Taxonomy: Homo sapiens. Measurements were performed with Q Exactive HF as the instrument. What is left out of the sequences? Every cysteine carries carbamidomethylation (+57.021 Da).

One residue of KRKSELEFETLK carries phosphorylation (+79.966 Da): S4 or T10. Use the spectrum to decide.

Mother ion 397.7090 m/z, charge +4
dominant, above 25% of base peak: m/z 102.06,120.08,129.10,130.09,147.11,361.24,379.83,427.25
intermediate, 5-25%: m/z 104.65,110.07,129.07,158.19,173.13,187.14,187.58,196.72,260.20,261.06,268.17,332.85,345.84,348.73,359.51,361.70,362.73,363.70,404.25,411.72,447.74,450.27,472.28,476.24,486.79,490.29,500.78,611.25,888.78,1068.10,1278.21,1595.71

Ion(s) y3 at 361.24, b7^2 at 476.24 and y4 at 490.29: match for S4, no match for T10. The modification resides on S4; written in full, KRKS[Phospho]ELEFETLK.

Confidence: 99%
Explained peaks:
102.06: E immonium
120.08: F immonium
129.10: y1-H2O
130.09: y1-NH3
147.11: y1
260.20: y2
361.24: y3
362.73: b6-H3PO4^2
411.72: b6^2
427.25: b7-H3PO4^2
472.28: y4-H2O
476.24: b7^2
490.29: y4
500.78: b8-H3PO4^2